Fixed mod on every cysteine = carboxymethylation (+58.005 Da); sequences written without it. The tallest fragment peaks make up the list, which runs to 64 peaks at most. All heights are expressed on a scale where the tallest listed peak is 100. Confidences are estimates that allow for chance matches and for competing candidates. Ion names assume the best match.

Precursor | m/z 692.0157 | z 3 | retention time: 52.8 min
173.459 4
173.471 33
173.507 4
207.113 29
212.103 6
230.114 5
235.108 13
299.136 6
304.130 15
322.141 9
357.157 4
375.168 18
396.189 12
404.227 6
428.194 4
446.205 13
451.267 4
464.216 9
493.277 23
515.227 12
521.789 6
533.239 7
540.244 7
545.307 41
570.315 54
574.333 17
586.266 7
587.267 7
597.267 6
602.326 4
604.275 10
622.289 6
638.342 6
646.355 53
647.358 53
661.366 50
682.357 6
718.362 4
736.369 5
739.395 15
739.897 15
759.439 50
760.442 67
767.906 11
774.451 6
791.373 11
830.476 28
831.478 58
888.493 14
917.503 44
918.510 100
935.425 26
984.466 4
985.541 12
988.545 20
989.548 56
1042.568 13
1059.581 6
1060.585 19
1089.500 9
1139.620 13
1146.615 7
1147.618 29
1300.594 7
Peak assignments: y(4) at 404.23; y(6) +GI at 574.33; y(7) +S at 661.37; y(8) +I at 774.45; y(9) +G at 831.48; y(10) +G at 888.49; y(11) +P at 985.54; y(11)^2 at 493.28; y(12) +G at 1042.57; y(12)^2 at 521.79; y(13) +P at 1139.62; y(13)^2 at 570.32; y(17)^2 at 739.40; y(18)^2 +G at 767.91; b(6) at 540.24; b(7) +G at 597.27; b(11) at 935.43; b(13) +PG at 1089.50; b(16) +PGG at 1300.59; y(16)-NH3^2 at 682.36; a(3) at 230.11; int(GPG) at 212.10; int(P[Oxidation]GPQ) at 396.19; y(17)^2 M+1 at 739.90
Top candidate: GSP[Oxidation]GPQGPP[Oxidation]GAPGPGGISGITGAR 50%; else GSPGP[Oxidation]QGPP[Oxidation]GAPGPGGISGITGAR 15%
These differ only in where the modification sits.

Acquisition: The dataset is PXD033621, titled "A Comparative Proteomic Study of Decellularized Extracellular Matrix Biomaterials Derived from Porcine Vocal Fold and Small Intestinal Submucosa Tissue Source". Organism of origin: Sus scrofa. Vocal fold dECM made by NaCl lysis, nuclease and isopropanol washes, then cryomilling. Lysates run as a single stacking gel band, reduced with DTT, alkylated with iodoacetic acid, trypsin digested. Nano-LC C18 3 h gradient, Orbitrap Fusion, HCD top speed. The digestion used trypsin. Tandem mass spectra were obtained on Orbitrap Fusion.